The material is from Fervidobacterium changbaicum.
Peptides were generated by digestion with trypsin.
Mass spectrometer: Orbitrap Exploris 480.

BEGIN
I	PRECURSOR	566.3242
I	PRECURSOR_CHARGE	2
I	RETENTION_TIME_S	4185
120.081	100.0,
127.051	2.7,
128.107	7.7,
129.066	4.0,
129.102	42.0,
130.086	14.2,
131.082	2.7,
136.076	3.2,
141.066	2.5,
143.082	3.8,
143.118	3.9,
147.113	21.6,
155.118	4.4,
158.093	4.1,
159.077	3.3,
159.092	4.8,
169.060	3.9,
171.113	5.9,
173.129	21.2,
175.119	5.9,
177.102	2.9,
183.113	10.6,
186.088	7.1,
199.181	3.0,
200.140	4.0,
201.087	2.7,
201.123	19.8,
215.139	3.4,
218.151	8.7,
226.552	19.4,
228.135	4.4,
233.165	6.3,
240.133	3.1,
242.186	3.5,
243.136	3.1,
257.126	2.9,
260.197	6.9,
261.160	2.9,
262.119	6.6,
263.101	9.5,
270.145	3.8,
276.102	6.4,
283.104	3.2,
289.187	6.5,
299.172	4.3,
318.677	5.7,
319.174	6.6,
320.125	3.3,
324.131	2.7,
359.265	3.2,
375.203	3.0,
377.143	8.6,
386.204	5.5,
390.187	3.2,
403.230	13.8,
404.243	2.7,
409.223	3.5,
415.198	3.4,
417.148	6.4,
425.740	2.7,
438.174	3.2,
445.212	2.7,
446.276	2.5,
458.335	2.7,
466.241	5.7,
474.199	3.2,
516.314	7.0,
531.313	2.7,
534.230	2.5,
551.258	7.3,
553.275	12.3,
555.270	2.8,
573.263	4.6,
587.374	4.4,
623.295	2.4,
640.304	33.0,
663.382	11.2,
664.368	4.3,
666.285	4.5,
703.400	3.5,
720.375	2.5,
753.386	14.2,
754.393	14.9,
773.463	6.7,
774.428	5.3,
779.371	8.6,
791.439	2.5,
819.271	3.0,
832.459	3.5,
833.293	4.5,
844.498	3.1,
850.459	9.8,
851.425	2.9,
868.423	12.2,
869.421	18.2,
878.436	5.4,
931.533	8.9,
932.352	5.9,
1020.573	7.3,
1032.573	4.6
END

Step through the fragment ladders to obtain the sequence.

The precursor, m/z 566.3242 with charge state 2+, has neutral mass 1130.634 Da.

y ions, from the C-terminus, starting at water plus a proton (19.018):
y1 147.113: +128.095 = K
y2 260.197: +113.084 = L/I
y3 359.265: +99.068 = V
y4 458.335: +99.070 = V
y5 587.374: +129.039 = E
y6 773.463: +186.089 = W
y7 844.498: +71.035 = A
y8 931.533: +87.035 = S
y9 1032.573: +101.040 = T
MH+ - last y ion: 99.07 = V

So the match is VTSAWEVVIK, and its mass works out to 1130.634 Da. Note that the steps do not separate L from I.

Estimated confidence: near certain
Assignments: 147.113 (y1), 260.197 (y2), 359.265 (y3), 458.335 (y4), 587.374 (y5), 773.463 (y6), 844.498 (y7), 931.533 (y8), 1032.573 (y9), 201.123 (b2), 129.102 (y1-18), 130.086 (y1-17), 242.186 (y2-18), 183.113 (b2-18), 270.145 (b3-18), 173.129 (a2), 159.092 (Imm-W)